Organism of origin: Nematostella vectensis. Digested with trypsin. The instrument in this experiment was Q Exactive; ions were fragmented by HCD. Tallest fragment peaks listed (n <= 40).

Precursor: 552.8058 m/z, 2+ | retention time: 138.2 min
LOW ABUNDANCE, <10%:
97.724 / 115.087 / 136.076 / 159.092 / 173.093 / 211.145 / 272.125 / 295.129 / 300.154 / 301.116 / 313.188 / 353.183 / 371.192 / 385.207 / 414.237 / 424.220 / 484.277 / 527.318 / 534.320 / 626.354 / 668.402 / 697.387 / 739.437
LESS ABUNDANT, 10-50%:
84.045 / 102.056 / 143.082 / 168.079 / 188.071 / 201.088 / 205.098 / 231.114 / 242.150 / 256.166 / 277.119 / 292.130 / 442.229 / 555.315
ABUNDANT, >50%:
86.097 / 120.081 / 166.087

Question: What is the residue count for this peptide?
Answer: 11 amino acid residues.

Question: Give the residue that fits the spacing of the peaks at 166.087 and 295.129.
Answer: Here the gap is 129.042, a match for glutamate (E) with its residue mass of 129.043.

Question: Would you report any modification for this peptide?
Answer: Modifications to report: none.

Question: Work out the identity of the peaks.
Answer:
mz,ion
166.087,y1 +F
295.129,y2 +E
143.082,b2 +AA
256.166,b3 +I
555.315,b6 +LEG
668.402,b7 +L
739.437,b8 +A
277.119,y2-H2O
115.087,a2
527.318,a6
173.093,int AE-CO
201.088,int AE
242.150,int GLA
272.125,int AAE
300.154,int LEG
313.188,int GLAA
371.192,int EGLA
385.207,int LAAE
84.045,E-H2O immonium
86.097,L/I immonium
102.056,E immonium
120.081,F immonium

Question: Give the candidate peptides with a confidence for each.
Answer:
  AAILEGLAAEF (confidence 0.99)

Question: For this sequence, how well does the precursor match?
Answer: Error +9.7 ppm vs. calculated m/z 552.8004.

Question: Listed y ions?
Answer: y1 and y2.

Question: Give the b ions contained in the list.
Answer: b2, b3, b6, b7 and b8.